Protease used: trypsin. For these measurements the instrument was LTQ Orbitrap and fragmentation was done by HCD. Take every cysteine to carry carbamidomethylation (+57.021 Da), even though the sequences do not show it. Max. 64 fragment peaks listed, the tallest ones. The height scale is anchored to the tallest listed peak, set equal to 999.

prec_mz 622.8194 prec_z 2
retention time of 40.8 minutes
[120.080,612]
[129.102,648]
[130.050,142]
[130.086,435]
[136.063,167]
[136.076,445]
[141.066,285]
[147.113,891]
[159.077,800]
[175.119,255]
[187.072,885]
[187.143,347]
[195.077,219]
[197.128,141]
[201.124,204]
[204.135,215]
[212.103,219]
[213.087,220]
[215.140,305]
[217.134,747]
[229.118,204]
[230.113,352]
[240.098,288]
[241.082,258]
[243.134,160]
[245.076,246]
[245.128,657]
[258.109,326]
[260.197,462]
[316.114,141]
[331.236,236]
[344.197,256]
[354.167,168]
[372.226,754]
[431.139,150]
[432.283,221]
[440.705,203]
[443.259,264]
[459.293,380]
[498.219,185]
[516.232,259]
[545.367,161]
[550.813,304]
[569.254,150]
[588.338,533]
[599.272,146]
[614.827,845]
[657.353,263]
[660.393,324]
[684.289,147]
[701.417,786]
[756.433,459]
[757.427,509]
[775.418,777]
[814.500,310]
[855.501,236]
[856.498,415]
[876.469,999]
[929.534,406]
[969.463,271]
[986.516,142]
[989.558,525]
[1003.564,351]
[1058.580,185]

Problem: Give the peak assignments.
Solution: y1 = 147.113 | b2 = 187.072 | a2 = 159.077 | y6 = 701.417 | y1-H2O = 129.102 | y5 = 588.338 | y2 = 260.197 | y1-NH3 = 130.086 | y8 = 929.534 | y4 = 459.293 | y7 = 814.500 | y9 = 1058.580 | b4 = 431.139 | b3 = 316.114

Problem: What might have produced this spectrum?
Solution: GEEN(+0.98)LLEAQIK
Probability correct: 0.99
Alternative assignments: none

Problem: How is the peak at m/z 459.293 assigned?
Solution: You are looking at y4 at m/z 459.293, which corresponds to the last 4 residues (AQIK), charge 1+.

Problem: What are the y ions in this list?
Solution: y1, y2, y4, y5, y6, y7, y8 and y9.